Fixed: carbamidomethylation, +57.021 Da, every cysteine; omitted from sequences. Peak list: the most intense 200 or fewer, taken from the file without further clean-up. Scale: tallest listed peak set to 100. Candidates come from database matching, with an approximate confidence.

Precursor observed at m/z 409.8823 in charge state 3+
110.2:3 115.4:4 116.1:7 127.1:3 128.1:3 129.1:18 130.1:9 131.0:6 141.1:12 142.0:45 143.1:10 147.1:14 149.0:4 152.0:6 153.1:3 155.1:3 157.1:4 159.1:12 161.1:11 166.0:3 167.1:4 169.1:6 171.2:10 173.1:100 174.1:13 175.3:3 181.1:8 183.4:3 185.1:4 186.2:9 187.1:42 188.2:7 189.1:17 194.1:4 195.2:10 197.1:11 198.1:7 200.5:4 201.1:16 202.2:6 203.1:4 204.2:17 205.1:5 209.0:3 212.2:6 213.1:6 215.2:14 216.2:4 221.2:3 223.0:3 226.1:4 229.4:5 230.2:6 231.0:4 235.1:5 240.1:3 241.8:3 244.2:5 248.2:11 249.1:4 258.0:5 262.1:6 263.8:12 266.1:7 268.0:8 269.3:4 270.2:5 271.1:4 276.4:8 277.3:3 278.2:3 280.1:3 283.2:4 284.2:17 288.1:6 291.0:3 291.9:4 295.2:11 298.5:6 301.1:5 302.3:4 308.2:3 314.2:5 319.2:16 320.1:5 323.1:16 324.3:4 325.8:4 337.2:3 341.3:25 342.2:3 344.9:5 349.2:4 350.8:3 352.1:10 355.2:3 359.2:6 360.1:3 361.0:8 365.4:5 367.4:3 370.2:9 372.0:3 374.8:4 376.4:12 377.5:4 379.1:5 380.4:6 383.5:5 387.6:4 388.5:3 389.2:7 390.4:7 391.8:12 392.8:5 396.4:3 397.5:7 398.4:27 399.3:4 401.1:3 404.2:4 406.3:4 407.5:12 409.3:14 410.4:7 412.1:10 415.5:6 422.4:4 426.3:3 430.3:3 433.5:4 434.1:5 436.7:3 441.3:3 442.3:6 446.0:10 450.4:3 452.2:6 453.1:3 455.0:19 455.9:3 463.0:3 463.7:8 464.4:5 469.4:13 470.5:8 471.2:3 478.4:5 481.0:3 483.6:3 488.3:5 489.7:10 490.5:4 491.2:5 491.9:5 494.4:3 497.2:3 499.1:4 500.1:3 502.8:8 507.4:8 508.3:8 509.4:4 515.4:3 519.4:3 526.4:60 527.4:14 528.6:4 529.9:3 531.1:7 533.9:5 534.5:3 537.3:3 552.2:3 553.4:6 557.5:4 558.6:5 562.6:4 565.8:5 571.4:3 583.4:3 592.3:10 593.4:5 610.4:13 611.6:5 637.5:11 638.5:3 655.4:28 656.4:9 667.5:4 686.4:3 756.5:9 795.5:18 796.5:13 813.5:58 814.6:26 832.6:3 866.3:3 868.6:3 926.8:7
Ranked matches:
* ITSIGTEGGAHGK	confident, 99%
Mods: none; Precursor mass error: -0.4 ppm; Share of listed intensity explained: 25%; Bond coverage: 10 of 12; Protein: 3-hydroxydecanoyl-[acyl-carrier-protein] dehydratase (fabA, A0A1S1P7Z1); Species: Methylorubrum extorquens; Neutral mass: 1226.625 Da; Order not fixed by the main ion series: I1-T2, G9-A10
Peak labels: 147.1 -> y1, 171.2 -> y3^2, 186.2 -> y2-18, 187.1 -> a2 or y2-17, 204.2 -> y2, 215.2 -> b2, 263.8 -> y6^2, 284.2 -> b3-18, 341.3 -> y3, 407.5 -> y9^2, 463.7 -> y10^2, 469.4 -> y5, 507.4 -> y11^2, 526.4 -> y6, 527.4 -> y6 M+1, 655.4 -> y7, 656.4 -> y7 M+1, 756.5 -> y8, 813.5 -> y9, 814.6 -> y9 M+1

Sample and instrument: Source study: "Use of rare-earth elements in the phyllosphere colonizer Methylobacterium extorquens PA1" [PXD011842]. Organism(s): Methylorubrum extorquens PA1. The sample: strain: PA1; material: bacterial cells. The enzyme used for digestion was trypsin. Instrument and fragmentation method: Orbitrap Fusion, HCD. Fragment m/z values are accurate only to about 0.5.